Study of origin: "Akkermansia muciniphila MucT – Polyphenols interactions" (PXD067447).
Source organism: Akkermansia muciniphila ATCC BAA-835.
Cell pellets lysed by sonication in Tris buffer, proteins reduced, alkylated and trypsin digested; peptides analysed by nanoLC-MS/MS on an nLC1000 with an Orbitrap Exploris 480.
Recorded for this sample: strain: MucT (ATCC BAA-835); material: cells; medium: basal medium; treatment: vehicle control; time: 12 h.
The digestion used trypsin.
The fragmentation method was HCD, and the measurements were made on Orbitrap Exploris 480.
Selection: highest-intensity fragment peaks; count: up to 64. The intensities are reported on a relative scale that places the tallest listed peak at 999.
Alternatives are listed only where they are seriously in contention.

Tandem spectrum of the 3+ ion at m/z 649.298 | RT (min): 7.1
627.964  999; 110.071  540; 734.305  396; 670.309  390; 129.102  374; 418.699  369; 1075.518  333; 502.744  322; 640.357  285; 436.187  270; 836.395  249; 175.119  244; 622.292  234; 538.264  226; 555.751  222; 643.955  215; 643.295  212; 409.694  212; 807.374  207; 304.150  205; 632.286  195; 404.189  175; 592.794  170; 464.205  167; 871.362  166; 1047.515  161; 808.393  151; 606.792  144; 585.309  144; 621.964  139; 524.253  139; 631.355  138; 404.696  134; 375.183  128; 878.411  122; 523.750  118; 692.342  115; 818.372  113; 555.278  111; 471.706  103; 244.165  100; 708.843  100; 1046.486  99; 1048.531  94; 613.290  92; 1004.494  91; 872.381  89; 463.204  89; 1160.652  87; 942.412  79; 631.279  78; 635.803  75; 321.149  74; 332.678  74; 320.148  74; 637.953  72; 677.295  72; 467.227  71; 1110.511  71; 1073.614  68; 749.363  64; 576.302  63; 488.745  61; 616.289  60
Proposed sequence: RHNFHGSPAAHGSMM[Oxidation]HR
Estimated probability: 50%
Also possible: RHNFHGSPAAHGSM[Oxidation]MHR - 45%
Protein: Large ribosomal subunit protein uL3 (rplC, B2UMU0)
Location: 127-143
Organism: Akkermansia muciniphila
Assigned peaks (best match): 110.071: H immonium | 175.119: y1 | 375.183: b6^2+ | 404.189: y7-CH4SO^2+ | 409.694: b7-H2O^2+ | 418.699: b7^2+ | 436.187: y7^2+ | 467.227: b8^2+ | 471.706: y8^2+ | 502.744: b9^2+ | 523.750: y10-CH4SO^2+ | 524.253: y10-CH4SO^2+ M+1 | 538.264: b10^2+ | 555.278: b4 | 555.751: y10^2+ | 606.792: b11^2+ | 613.290: y5-CH4SO | 627.964: precursor-CH4SO^3+ | 643.295: precursor-H2O^3+ | 670.309: b13-NH3^2+ | 677.295: y5 | 692.342: b5 | 734.305: y6 | 749.363: b6 | 807.374: y7-CH4SO | 808.393: a7 | 818.372: b7-H2O | 836.395: b7 | 871.362: y7 | 878.411: y8-CH4SO | 942.412: y8 | 1004.494: b9 | 1075.518: b10 | 1110.511: y10